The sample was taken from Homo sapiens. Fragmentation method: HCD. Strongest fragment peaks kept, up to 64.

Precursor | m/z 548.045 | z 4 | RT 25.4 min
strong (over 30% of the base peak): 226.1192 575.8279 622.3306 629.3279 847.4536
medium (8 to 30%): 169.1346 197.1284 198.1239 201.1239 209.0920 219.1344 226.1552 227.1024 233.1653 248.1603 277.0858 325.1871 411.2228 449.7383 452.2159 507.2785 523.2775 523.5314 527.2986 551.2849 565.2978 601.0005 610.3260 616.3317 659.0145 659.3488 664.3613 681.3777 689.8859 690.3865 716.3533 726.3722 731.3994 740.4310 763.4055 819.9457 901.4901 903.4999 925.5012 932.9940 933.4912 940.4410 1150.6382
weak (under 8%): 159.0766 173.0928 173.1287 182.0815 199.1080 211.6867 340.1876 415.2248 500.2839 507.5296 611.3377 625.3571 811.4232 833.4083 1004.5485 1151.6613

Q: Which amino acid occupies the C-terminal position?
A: K, that is, lysine.

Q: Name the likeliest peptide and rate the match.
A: VPQPEIM[Oxidation]EVPKAKDTVYTK [99%]

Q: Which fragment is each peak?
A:
169.1346,a2
173.1287,internal TV-CO
197.1284,b2
198.1239,internal PQ-CO
199.1080,internal PE-CO
201.1239,internal TV
209.0920,internal PE-H2O
226.1192,internal PQ
226.1552,internal PK
227.1024,internal PE
248.1603,y2
277.0858,internal M[Oxidation]E
325.1871,b3
340.1876,internal PEI
411.2228,y3
452.2159,internal PQPE
523.2775,y18(4+)
523.5314,y18(4+) isotope
527.2986,y9(2+)
551.2849,b5
565.2978,internal PQPEI
575.8279,y10(2+)
611.3377,y5
622.3306,y16(3+)
625.3571,y11(2+)
659.3488,b12-H2O(2+)
664.3613,b6
681.3777,y12-NH3(2+)
689.8859,y12(2+)
690.3865,y12(2+) isotope
726.3722,y6
731.3994,y13-CH4SO(2+)
763.4055,y13(2+)
811.4232,y14-NH3(2+)
819.9457,y14(2+)
925.5012,y8
932.9940,y16(2+)
933.4912,y16(2+) isotope
940.4410,b8
1150.6382,y10